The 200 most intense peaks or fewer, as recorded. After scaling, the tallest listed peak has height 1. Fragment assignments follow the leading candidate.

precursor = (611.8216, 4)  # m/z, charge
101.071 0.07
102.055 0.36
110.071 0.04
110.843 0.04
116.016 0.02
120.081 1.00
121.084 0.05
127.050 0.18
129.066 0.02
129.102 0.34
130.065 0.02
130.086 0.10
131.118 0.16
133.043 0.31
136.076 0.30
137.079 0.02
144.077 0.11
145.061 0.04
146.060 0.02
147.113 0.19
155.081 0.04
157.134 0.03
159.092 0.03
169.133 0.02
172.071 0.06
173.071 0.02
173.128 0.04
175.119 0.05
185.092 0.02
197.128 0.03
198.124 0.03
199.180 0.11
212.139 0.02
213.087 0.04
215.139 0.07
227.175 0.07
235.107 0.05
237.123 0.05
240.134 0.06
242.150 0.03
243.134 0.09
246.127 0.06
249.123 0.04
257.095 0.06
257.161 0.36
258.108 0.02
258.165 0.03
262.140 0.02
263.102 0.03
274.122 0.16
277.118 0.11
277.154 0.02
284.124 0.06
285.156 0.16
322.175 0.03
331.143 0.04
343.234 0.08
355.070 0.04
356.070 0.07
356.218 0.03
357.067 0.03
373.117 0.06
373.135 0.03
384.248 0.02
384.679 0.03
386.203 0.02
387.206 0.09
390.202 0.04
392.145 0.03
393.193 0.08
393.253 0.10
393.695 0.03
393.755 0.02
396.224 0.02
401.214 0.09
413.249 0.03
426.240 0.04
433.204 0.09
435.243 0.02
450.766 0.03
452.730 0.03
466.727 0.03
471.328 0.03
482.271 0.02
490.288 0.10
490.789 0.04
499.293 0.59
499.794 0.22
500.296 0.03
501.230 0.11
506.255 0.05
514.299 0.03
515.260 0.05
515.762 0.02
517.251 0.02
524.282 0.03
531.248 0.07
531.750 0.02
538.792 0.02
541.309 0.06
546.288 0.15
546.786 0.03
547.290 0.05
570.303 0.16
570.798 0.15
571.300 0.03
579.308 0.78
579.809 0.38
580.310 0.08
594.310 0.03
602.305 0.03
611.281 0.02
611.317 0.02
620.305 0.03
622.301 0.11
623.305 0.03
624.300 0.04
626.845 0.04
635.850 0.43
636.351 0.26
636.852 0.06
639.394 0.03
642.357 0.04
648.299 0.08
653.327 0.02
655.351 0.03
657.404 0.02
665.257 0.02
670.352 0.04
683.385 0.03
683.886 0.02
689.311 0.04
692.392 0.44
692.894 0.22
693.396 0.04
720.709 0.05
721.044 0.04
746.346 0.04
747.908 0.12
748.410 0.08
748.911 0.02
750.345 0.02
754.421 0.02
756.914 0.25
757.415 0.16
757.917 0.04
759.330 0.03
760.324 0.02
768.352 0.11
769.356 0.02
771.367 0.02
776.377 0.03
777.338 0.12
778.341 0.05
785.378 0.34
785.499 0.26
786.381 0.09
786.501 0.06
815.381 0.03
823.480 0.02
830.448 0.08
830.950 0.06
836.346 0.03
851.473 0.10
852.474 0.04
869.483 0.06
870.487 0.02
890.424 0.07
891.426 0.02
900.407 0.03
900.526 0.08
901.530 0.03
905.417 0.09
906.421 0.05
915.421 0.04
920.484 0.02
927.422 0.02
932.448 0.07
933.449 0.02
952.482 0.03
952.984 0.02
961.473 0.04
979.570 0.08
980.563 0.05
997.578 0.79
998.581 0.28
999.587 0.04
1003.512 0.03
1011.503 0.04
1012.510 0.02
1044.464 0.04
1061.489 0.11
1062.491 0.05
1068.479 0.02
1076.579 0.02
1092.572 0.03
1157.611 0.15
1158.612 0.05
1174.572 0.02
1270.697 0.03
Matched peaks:
mz,ion
147.113,y1
343.234,y3
471.328,y4
785.499,y7
393.253,y7 2+
900.526,y8
450.766,y8 2+
997.578,y9
499.293,y9 2+
1157.611,y10
579.308,y10 2+
1270.697,y11
635.850,y11 2+
692.392,y12 2+
756.914,y13 2+
830.448,y14 2+
952.482,y16 2+
720.709,y18 3+
172.071,b1
285.156,b2
413.249,b3
541.309,b4
670.352,b5
785.378,b6
393.193,b6 2+
932.448,b7
466.727,b7 2+
1061.489,b8
531.248,b8 2+
1174.572,b9
129.102,y1-H2O
130.086,y1-NH3
384.248,y7-H2O 2+
979.570,y9-H2O
490.288,y9-H2O 2+
570.303,y10-H2O 2+
626.845,y11-H2O 2+
683.385,y12-H2O 2+
747.908,y13-H2O 2+
396.224,b3-NH3
198.124,b3-H2O 2+
524.282,b4-NH3
653.327,b5-NH3
768.352,b6-NH3
384.679,b6-NH3 2+
915.421,b7-NH3
1044.464,b8-NH3
144.077,a1
257.161,a2
642.357,a5
169.133,internal PV-CO
185.092,internal PD-CO
197.128,internal PV
199.180,internal LL-CO
213.087,internal PD
215.139,internal EL-CO
227.175,internal LL
235.107,internal DF-CO
243.134,internal EL
246.127,internal LC[Carbamidomethyl]-CO
249.123,internal FE-CO
258.108,internal QE
263.102,internal DF
274.122,internal LC[Carbamidomethyl]
277.118,internal FE
356.218,internal ELL
373.117,internal C[Carbamidomethyl]PD
373.135,internal QED
386.203,internal KQE
387.206,internal LLC[Carbamidomethyl]
390.202,internal FEL
392.145,internal EDF
501.230,internal KQED
655.351,internal PDGTRK
101.071,Q immonium
102.055,E immonium
120.081,F immonium
133.043,C(cam) immonium
121.084,F immonium iso1
258.165,a2 iso1
393.695,b6 2+ iso1
393.755,y7 2+ iso1
490.789,y9-H2O 2+ iso1
499.794,y9 2+ iso1
500.296,y9 2+ iso2
531.750,b8 2+ iso1
579.809,y10 2+ iso1
580.310,y10 2+ iso2
636.351,y11 2+ iso1
636.852,y11 2+ iso2
683.886,y12-H2O 2+ iso1
692.894,y12 2+ iso1
693.396,y12 2+ iso2
721.044,y18 3+ iso1
748.410,y13-H2O 2+ iso1
748.911,y13-H2O 2+ iso2
757.415,y13 2+ iso1
757.917,y13 2+ iso2
769.356,b6-NH3 iso1
786.381,b6 iso1
786.501,y7 iso1
830.950,y14 2+ iso1
901.530,y8 iso1
933.449,b7 iso1
952.984,y16 2+ iso1
998.581,y9 iso1
999.587,y9 iso2
1062.491,b8 iso1
1158.612,y10 iso1
Peptide call: [Carbamidomethyl]-NLKQEDFELLC[Carbamidomethyl]PDGTRKPVK - 75%
Precursor neutral mass: 2443.257 Da

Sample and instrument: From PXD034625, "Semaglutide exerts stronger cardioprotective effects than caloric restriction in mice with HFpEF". Origin (species): Mus musculus. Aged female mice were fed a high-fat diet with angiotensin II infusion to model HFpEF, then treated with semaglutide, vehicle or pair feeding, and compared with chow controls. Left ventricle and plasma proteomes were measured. Recorded for this sample: material: blood plasma. The protein sample was treated with trypsin for digestion. Fragmentation method: HCD.